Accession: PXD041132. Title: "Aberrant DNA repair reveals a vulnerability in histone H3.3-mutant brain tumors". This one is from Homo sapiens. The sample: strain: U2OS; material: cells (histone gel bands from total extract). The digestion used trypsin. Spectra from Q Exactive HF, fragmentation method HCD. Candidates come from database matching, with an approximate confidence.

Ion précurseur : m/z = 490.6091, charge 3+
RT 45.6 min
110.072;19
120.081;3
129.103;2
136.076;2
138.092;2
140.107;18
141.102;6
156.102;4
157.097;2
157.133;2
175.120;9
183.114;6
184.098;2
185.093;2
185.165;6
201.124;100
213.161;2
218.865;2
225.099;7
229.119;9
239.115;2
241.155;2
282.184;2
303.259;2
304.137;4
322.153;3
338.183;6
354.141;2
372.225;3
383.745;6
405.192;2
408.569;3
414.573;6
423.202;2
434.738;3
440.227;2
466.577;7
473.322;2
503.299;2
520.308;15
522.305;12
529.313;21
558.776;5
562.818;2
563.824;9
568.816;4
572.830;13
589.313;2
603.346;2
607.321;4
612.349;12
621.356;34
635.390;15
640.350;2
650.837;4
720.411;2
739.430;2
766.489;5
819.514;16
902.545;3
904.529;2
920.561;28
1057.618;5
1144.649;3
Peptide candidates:
1) DLPSHTK(prop)IK(prop)YR (probable, 90%)
Modified residues: propionylation on K7 and propionylation on K9
Elemental formula: C67H108N18O19
Monoisotopic mass: 1468.8038 Da
Share of listed intensity explained: 74%
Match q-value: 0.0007
Source protein: Spliceosome-associated protein CWC15 homolog (CWC15, Q9P013)
Protein positions: 34-44
Organism: Homo sapiens
Order not shown by the fragments: D1-L2
Fragment ions:
110.072;19 [immonium H]
120.081;3 [?]
129.103;2 [?]
136.076;2 [immonium Y]
138.092;2 [?]
140.107;18 [?]
141.102;6 [?]
156.102;4 [?]
157.097;2 [internal PS-CO]
157.133;2 [?]
175.120;9 [y1]
183.114;6 [?]
184.098;2 [?]
185.093;2 [internal PS]
185.165;6 [?]
201.124;100 [a2]
213.161;2 [?]
218.865;2 [?]
225.099;7 [internal SH]
229.119;9 [b2]
239.115;2 [internal HT]
241.155;2 [?]
282.184;2 [?]
303.259;2 [?]
304.137;4 [?]
322.153;3 [internal PSH]
338.183;6 [y2]
354.141;2 [?]
372.225;3 [?]
383.745;6 [?]
405.192;2 [?]
408.569;3 [?]
414.573;6 [y9³⁺]
423.202;2 [internal PSHT]
434.738;3 [?]
440.227;2 [?]
466.577;7 [?]
473.322;2 [?]
503.299;2 [?]
520.308;15 [y7-H2O²⁺]
522.305;12 [y3]
529.313;21 [y7²⁺]
558.776;5 [?]
562.818;2 [?]
563.824;9 [y8-H2O²⁺]
568.816;4 [?]
572.830;13 [y8²⁺]
589.313;2 [?]
603.346;2 [?]
607.321;4 [internal PSHTK(prop)]
612.349;12 [y9-H2O²⁺]
621.356;34 [y9²⁺]
635.390;15 [y4]
640.350;2 [?]
650.837;4 [?]
720.411;2 [internal PSHTK(prop)I]
739.430;2 [?]
766.489;5 [?]
819.514;16 [y5]
902.545;3 [y6-H2O]
904.529;2 [?]
920.561;28 [y6]
1057.618;5 [y7]
1144.649;3 [y8]